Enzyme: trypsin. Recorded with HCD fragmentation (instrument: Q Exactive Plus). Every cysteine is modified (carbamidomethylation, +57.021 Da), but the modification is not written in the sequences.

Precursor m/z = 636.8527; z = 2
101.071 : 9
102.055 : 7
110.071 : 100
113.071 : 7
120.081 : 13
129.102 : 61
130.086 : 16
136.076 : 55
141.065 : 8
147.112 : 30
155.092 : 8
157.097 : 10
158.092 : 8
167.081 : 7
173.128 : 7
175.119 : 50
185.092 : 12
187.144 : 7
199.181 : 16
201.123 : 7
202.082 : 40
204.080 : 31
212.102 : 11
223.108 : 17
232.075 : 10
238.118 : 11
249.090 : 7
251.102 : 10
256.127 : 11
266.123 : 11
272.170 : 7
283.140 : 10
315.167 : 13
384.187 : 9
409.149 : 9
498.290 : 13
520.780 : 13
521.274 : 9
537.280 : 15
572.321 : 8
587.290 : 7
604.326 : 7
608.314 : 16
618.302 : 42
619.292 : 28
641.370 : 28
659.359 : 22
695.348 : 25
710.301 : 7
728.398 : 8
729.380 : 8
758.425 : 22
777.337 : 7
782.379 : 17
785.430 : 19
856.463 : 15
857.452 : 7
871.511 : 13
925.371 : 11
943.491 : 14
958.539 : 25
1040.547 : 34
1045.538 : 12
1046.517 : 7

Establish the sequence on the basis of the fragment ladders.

Precursor (2+) at m/z 636.8527: neutral mass 1271.691 Da.

y ladder as read from the C-terminus, with water plus a proton (19.018) as the base:
y1 175.119: +156.101 = R
y(n) 659.359: +484.240 = an unassigned stretch
y(n) 758.425: +99.066 = V
y(n) 871.511: +113.086 = L/I
y(n) 958.539: +87.028 = S
From the end of the y ladder to the whole peptide (MH+): 314.16 = maybe K + W; order not shown

b series read N-terminus first; origin at a proton (1.007):
b2 202.082: +201.075 = maybe N + S; order not shown
b3 315.167: +113.085 = L/I
b(n) 728.398: +413.231 = an unassigned stretch
b(n) 856.463: +128.065 = Q
From the last b ion to the whole peptide (MH+ - H2O): 398.22 = an unassigned stretch

Between the cleavages of b 728.398 and y 659.359, by the precursor mass: 114.05 = N
Between the cleavages of b 856.463 and y 175.119, by the precursor mass: 242.12 = maybe E + L/I, or K + N; order not shown

From these steps alone: <gap 201.075>LSLVNQ<gap 242.12>R. I and L are not distinguished.

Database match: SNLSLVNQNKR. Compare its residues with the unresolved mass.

201.075: SN, 201.075 by calculation
242.12: NK, 242.138 by calculation
The peptide's calculated mass is 1271.695 Da.

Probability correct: 0.99
Fragment ions:
175.119  y1
202.082  b2
958.539  y8
659.359  y5
758.425  y6
856.463  b8
871.511  y7
315.167  b3
101.071  Imm-Q
384.187  b4-H2O
158.092  y1-NH3
728.398  b7